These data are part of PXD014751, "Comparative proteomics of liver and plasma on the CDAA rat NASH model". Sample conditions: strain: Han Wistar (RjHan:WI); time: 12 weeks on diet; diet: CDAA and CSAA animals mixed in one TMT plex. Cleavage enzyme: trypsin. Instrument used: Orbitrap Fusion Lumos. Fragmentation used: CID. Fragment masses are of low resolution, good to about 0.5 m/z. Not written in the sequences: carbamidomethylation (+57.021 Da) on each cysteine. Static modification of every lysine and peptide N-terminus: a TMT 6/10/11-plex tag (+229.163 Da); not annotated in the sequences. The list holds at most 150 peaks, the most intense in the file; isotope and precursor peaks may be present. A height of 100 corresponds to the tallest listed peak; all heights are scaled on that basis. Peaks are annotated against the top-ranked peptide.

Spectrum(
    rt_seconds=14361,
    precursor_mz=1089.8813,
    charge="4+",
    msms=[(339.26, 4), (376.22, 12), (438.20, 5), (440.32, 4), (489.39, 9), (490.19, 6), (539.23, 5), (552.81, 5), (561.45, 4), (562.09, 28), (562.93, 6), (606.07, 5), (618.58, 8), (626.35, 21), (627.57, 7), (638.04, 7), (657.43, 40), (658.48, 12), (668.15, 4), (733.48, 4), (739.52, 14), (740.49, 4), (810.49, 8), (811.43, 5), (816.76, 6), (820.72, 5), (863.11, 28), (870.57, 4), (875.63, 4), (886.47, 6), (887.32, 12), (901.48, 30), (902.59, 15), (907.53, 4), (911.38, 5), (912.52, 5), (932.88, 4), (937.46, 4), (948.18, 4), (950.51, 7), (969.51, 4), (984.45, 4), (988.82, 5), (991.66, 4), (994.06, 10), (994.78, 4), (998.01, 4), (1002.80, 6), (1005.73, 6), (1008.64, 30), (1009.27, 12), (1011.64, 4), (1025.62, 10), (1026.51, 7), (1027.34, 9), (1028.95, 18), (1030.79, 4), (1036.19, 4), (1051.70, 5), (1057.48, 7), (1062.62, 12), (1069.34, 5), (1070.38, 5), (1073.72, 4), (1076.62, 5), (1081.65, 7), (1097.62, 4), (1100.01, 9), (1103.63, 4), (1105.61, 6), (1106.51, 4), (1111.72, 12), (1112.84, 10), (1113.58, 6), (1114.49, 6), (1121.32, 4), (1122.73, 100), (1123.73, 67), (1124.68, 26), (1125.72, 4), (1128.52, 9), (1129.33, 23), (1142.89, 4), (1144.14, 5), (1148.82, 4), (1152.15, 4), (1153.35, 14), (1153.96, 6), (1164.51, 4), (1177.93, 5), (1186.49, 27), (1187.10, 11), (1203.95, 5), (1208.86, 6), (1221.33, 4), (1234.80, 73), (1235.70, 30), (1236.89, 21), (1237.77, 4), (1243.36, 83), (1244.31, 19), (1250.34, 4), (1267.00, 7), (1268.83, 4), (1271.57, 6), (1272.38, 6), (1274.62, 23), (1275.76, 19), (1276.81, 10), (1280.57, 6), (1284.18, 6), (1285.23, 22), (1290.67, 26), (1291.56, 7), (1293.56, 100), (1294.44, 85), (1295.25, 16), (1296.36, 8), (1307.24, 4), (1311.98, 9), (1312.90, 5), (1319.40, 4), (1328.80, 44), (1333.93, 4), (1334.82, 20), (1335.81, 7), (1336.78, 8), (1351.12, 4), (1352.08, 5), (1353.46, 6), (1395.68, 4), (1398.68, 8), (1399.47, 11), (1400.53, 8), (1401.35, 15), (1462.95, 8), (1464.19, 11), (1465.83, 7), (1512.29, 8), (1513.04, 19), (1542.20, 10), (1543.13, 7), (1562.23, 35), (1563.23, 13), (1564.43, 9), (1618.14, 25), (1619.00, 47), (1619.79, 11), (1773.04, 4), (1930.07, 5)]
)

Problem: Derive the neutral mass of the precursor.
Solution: Subtract 1.00728 from the m/z and multiply the result by 4: 4355.496 Da.

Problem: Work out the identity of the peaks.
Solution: y1 +K = 376.22, y2 +L = 489.39, y3 +H = 626.35, y4 +L = 739.52, y5 +A = 810.49, y7 +NT = 1025.62, y8 +P = 1122.73, y8++ = 562.09, y9++ +L = 618.58, y10 +V = 1334.82, y12 +QV = 1562.23, y16++ = 994.06, y24++ = 1542.20, b4 = 657.43, b6 +PF = 901.48, b8 +PL = 1111.72, b9 +Y = 1274.62, b16++ = 1128.52, b17++ +D = 1186.49, b19++ +IT = 1293.56, b21++ +PL = 1398.68, b25++ = 1618.14, y7-NH3 = 1008.64, b4 13C = 658.48, y4 13C = 740.49, y5 13C = 811.43, b6 13C = 902.59, y7 13C = 1026.51, b8 13C = 1112.84, y8 13C = 1123.73, b9 13C = 1275.76, y10 13C = 1335.81, y12 13C = 1563.23

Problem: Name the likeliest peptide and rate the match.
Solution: LAQDPFPLYPGEVLEKDITPLQVVLPNTALHLK (0.99)

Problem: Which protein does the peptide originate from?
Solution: Major vault protein (Mvp, Q62667), residues 92 to 124.